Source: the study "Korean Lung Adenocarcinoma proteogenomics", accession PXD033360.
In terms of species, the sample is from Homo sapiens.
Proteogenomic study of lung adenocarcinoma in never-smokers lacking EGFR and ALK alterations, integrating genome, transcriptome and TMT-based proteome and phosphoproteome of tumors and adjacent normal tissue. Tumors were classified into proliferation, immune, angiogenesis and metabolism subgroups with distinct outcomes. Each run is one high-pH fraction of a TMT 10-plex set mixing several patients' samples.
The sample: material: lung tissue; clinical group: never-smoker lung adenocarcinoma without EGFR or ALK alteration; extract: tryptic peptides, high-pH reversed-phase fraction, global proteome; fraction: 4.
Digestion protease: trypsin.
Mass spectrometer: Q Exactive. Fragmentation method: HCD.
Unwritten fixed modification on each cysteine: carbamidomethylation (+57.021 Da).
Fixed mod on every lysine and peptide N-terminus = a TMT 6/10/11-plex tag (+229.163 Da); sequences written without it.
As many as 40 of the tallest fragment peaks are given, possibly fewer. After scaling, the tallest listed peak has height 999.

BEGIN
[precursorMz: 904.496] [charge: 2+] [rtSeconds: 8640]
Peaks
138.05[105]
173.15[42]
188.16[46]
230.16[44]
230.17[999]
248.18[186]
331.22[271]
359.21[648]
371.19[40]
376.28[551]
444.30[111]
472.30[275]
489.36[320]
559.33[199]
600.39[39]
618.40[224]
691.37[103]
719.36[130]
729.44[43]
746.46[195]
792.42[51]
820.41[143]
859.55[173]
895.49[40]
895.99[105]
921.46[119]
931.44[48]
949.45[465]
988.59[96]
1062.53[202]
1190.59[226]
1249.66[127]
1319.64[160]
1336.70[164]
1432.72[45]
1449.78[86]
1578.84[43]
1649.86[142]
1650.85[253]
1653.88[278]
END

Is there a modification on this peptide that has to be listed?
No modification to report.

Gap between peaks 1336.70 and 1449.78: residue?
Observed difference: 113.08. Matching residue: leucine or isoleucine (L/I). Residue mass: 113.08.

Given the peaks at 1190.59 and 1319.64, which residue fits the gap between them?
A difference of 129.05 is observed; it matches glutamate (E), residue mass 129.04.

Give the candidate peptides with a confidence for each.
1) ELSCTELQELK	secure

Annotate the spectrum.
  376.28 y1
  489.36 y2
  618.40 y3
  746.46 y4
  859.55 y5
  988.59 y6
  1249.66 y8
  1336.70 y9
  1449.78 y10
  359.21 b1
  472.30 b2
  559.33 b3
  719.36 b4
  820.41 b5
  949.45 b6
  1062.53 b7
  1190.59 b8
  1319.64 b9
  1432.72 b10
  600.39 y3-H2O
  729.44 y4-NH3
  931.44 b6-H2O
  331.22 a1
  444.30 a2
  691.37 a4
  792.42 a5
  921.46 a6
  895.49 precursor-H2O^2
  895.99 precursor-NH3^2
  371.19 internal ELQ
  230.17 tag ion

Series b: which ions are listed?
b1, b2, b3, b4, b5, b6, b7, b8, b9 and b10.

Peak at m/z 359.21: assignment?
Ion b1 is the peak at m/z 359.21: the first residue (E), charge 1+.

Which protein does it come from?
TBC1 domain family member 24 (TBC1D24, Q9ULP9), residues 26 to 36.